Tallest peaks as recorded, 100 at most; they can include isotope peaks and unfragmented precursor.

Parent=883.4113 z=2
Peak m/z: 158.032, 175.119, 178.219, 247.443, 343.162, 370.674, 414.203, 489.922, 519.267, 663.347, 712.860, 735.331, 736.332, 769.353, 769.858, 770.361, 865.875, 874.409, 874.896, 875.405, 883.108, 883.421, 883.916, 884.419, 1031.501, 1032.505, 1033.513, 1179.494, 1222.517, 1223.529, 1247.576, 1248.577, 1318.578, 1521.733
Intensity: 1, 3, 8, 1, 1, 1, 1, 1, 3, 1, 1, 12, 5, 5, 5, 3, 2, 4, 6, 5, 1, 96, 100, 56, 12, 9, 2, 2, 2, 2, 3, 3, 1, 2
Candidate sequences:
1. VENAIADGAAPSEAWSR + a sodium ion in place of a proton (+21.982 Da) (site open): 0.40
Measured neutral mass: 1764.808 Da
What each peak is: 175.119 is y1 +R, 519.267 is y4 +AWS, 1031.501 is y10, 769.353 is y15^2, 343.162 is b3 +VEN, 414.203 is b4 +A, 735.331 is b7 +IAD(na), 1247.576 is b13, 1318.578 is b14 +A, 1222.517 is y12-NH3, 874.409 is parent-H2O^2, 874.896 is parent-NH3^2, 736.332 is b7 13C, 769.858 is y15^2 13C, 770.361 is y15^2 13C2, 875.405 is parent-NH3^2 13C, 1032.505 is y10 13C, 1033.513 is y10 13C2, 1223.529 is y12-NH3 13C, 1248.577 is b13 13C

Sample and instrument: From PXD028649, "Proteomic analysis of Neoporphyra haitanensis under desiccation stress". The sample under study is from Pyropia haitanensis. Sample details: material: thalli; treatment: hydrated (control). Digestion of the proteins employed trypsin. For these measurements the instrument was Orbitrap Fusion Lumos and fragmentation was done by HCD.